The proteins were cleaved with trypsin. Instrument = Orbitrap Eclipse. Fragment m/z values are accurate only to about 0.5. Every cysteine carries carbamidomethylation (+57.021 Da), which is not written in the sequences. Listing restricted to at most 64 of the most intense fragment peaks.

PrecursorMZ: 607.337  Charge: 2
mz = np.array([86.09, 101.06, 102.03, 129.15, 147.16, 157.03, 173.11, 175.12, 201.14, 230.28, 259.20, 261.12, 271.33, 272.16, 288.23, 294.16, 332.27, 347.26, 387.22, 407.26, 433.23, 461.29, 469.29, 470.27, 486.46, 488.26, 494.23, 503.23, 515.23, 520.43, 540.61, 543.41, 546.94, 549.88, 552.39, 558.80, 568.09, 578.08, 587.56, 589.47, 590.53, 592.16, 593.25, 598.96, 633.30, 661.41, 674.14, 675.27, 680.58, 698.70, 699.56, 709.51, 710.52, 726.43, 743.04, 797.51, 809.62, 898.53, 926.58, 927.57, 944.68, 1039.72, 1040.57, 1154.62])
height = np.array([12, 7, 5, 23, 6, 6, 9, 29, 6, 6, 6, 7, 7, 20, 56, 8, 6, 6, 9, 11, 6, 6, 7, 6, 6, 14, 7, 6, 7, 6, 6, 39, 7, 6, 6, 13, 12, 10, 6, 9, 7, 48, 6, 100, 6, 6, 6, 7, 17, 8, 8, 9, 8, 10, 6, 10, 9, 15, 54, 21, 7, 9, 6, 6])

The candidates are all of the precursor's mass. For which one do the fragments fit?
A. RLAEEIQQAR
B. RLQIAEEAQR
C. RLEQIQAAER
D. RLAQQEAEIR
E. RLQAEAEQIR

The answer is D, RLAQQEAEIR.

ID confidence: near certain
Annotation: y2 288.23, b8 926.58, y1 175.12, a1 129.15, b8 13C 927.57, a8 898.53, y4 488.26, immonium L/I 86.09, b7 797.51, b6 726.43, b9 1039.72, b4 469.29